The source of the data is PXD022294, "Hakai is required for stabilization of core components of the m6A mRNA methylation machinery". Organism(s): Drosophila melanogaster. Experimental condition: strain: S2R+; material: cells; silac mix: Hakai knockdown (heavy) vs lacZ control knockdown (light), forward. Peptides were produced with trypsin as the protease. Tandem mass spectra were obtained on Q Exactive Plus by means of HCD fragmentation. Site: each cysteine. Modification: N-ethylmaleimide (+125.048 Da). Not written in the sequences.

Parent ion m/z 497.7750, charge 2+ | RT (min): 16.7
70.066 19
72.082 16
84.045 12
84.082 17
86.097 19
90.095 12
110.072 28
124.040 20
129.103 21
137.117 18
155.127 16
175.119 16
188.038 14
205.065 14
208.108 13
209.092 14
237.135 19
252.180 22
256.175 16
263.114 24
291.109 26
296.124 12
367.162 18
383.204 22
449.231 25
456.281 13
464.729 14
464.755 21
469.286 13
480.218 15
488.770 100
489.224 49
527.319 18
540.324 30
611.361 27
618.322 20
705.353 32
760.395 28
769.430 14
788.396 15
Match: QPSAAAAAATK[+8.0142]
Reliability: secure
Modified residues: a heavy SILAC label on K11 | Molecular formula: C35[13C]6H71N11[15N]2O15 | Calculated monoisotopic mass: 993.5335 Da | Error: +2.0 ppm | Cleavages seen: 6 of 10 | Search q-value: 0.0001 | Taxon: Drosophila melanogaster | Measured neutral mass: 993.535 Da | Stretches of unproven order: Q1-P2, S3-A4
Peak annotations: 155.127 is y1, 256.175 is y2, 469.286 is y5, 540.324 is y6, 611.361 is y7, 769.430 is y9, 137.117 is y1-H2O, 208.108 is b2-H2O, 209.092 is b2-NH3, 296.124 is b3-NH3, 367.162 is b4-NH3, 488.770 is parent-H2O++, 70.066 is imm P, 84.045 is imm Q-NH3